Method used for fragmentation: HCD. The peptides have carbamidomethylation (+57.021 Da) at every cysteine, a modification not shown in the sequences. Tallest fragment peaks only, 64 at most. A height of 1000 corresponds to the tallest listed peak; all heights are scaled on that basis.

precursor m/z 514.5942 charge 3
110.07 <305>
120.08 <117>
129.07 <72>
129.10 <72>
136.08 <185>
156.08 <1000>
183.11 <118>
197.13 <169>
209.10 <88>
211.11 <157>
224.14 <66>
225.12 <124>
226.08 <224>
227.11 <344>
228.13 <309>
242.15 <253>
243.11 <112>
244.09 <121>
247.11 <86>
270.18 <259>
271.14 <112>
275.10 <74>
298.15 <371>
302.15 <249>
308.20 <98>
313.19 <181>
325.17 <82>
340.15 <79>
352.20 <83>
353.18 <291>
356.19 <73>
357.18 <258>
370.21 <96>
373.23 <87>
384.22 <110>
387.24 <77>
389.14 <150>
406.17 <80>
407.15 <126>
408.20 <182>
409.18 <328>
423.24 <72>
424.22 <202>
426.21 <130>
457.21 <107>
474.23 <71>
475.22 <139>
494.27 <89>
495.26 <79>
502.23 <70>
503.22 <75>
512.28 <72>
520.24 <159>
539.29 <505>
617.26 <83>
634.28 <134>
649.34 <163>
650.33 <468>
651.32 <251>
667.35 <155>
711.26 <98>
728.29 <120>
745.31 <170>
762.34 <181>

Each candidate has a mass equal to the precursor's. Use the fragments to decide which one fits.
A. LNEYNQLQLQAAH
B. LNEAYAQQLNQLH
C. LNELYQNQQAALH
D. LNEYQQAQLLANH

Candidate A, LNEYNQLQLQAAH.

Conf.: 99%
Fragment annotation: Imm-H 110.07; Imm-Y 136.08; y1 156.08; y2-H2O 209.10; b2-NH3 211.11; NE-H2O internal 226.08; y2 227.11; b2 228.13; QL internal 242.15; NQ internal 243.11; NE internal 244.09; QAA internal 271.14; y3 298.15; LQA internal 313.19; b3-NH3 340.15; NQL internal 356.19; b3 357.18; LQAA internal 384.22; YNQ internal 406.17; y4-H2O 408.20; y4-NH3 409.18; y4 426.21; b4-H2O 502.23; b4-NH3 503.22; b4 520.24; y5 539.29; b5-NH3 617.26; b5 634.28; y6-NH3 650.33; y6 667.35; b6-NH3 745.31; b6 762.34